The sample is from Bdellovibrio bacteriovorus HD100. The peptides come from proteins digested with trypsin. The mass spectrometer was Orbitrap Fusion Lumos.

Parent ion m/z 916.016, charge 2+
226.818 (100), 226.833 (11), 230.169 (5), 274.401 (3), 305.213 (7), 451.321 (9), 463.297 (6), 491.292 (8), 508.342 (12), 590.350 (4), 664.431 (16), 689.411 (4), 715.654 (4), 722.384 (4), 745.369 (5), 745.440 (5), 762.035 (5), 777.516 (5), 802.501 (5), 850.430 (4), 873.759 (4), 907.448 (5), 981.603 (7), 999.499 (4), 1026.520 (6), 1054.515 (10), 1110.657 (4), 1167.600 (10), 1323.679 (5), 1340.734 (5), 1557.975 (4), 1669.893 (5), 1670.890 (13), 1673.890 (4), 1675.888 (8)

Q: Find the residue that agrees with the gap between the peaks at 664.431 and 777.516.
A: The spacing comes out at 113.085. That corresponds to leucine or isoleucine (L/I), residue mass 113.084.

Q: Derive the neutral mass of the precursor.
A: Neutral mass: 1830.017 Da; formula: (m/z − 1.00728) × 2.

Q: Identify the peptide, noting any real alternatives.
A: (+304.21)-WTEEGFIGVGK(+304.21)
Est. probability: 99%

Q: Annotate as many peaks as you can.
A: 451.32 y1; 508.34 y2; 664.43 y4; 777.52 y5; 981.60 y7; 1110.66 y8; 1340.73 y10; 491.29 b1; 850.43 b4; 907.45 b5; 1054.52 b6; 1167.60 b7; 1323.68 b9; 463.30 a1; 1026.52 a6; 305.21 intact tag

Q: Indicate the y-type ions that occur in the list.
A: y1, y2, y4, y5, y7, y8 and y10.

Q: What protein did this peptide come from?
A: ADP-heptose:LPS heptosyltransferase II (rfaF, Q6MMW9), residues 216 to 226.

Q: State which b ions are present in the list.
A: b1, b4, b5, b6, b7 and b9.

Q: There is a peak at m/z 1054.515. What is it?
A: The m/z 1054.515 peak is b6, meaning the first 6 residues (WTEEGF), charge 1+.